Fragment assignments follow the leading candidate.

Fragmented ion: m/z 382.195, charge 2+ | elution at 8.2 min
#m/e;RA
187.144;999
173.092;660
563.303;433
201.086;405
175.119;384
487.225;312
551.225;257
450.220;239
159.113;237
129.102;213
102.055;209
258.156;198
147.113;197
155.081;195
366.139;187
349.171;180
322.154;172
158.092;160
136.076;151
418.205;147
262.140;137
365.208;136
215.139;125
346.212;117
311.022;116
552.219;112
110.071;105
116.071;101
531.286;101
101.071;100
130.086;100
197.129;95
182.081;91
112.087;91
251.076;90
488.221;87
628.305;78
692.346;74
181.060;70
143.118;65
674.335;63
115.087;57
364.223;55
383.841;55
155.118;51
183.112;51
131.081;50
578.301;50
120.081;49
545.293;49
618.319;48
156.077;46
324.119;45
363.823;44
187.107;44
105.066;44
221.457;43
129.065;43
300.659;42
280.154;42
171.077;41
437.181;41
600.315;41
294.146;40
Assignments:
  102.055 immonium E
  129.102 y(1)-H2O
  130.086 y(1)-NH3
  147.113 y(1)
  173.092 a(2)
  201.086 b(2)
  262.140 y(2)
  349.171 y(3)
  450.220 y(4)
  545.293 y(5)-H2O
  563.303 y(5)
  674.335 y(6)-H2O
  692.346 y(6)
Candidate: AELTSDK
Estimated probability: 50%
Next best: AELSTDK (50%)
The fragments do not clearly separate these candidates.
Neutral mass: 762.375 Da

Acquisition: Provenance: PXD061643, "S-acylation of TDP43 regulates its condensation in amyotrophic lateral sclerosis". The analysed material came from Homo sapiens. Recorded for this sample: strain: SH-SY5Y; material: cells; genotype: control vector; extract: streptavidin pull-down. Proteins were cut into peptides with trypsin. For these measurements the instrument was Q Exactive and fragmentation was done by HCD.